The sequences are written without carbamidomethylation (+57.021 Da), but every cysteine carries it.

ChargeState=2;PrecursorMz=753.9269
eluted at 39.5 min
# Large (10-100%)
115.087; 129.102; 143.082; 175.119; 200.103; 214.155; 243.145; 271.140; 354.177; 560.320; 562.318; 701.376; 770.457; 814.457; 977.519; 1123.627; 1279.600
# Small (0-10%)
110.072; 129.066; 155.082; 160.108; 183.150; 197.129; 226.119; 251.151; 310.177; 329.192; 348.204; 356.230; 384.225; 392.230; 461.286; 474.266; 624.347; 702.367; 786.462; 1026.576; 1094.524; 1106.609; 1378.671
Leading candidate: AAQLPGAQPIHLYK
Posterior probability: 0.99
Next best: n/a
Molecular formula: C70H111N19O18; Calculated mass: 1505.8354 Da; Error: +2.5 ppm; Backbone bonds with an ion: 7 of 13; Source protein: Depupylase/deamidase Dop (dop, A0ABY6IHC8); Position in protein: 124-137; Residues the ladder does not order: G6-Q8, P9-I10, H11-L12, Y13-K14
Identified fragments: 110.072 (Imm-H) | 115.087 (a2) | 129.066 (int(GA)) | 129.102 (y1-H2O) | 143.082 (b2) | 155.082 (int(PG)) | 200.103 (int(AQ)) | 226.119 (int(QP)) | 243.145 (a3) | 251.151 (int(IH)) | 271.140 (b3) | 310.177 (y2) | 348.204 (int(PIH)) | 354.177 (int(PGAQ)) | 356.230 (a4) | 384.225 (b4) | 461.286 (int(PIHL)) | 560.320 (y4) | 562.318 (y10^2+) | 624.347 (int(PIHLY)) | 770.457 (y6) | 1026.576 (y9) | 1106.609 (y10-NH3) | 1123.627 (y10)

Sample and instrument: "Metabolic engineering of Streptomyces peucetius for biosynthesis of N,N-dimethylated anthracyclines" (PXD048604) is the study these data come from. The sample originates from Streptomyces peucetius subsp. caesius. Protease for the digest: trypsin. Instrument: Q Exactive HF (fragmentation by HCD).